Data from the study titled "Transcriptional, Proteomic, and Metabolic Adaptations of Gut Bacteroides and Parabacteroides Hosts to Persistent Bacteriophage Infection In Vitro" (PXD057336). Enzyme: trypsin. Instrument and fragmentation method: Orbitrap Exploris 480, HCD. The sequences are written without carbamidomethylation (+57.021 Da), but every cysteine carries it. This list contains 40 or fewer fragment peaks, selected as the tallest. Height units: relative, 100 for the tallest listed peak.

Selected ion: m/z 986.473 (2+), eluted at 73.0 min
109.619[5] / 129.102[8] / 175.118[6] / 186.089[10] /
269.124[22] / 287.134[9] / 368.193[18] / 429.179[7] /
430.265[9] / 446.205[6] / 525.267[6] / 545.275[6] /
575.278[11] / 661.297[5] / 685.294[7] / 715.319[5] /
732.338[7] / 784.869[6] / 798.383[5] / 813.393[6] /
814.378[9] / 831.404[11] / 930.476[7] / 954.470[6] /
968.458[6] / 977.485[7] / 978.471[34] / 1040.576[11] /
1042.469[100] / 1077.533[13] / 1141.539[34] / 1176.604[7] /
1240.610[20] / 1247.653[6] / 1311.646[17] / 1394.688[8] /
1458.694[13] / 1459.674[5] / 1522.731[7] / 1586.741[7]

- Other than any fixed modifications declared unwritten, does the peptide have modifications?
  Yes. Reportable: oxidation on M6 and oxidation on M11.

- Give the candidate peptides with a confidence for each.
  NATVQM(+15.99)AVVPM(+15.99)LCGSSFK - 0.99

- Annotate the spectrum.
  - 1042.469: y(9)
- 978.471: y(9)-CH4SO
- 1141.539: y(10)
- 269.124: b(3)-H2O
- 1240.610: y(11)
- 368.193: b(4)-H2O
- 1311.646: y(12)
- 1458.694: y(13)
- 831.404: b(8)
- 186.089: b(2)
- 287.134: b(3)
- 814.378: b(8)-NH3
- 129.102: y(1)-H2O
- 1394.688: y(13)-CH4SO
- 732.338: b(7)
- 1586.741: y(14)
- 930.476: b(9)
- 1176.604: y(11)-CH4SO
- 685.294: y(6)
- 525.267: y(5)
- 446.205: int. VQM(+15.99)A
- 813.393: b(8)-H2O
- 784.869: y(14)-H2O^2
- 954.470: precursor-CH4SO^2
- 1247.653: y(12)-CH4SO
- 661.297: b(6)
- 798.383: y(7)

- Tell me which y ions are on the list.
  y5, y6, y7, y9, y10, y11, y12, y13 and y14.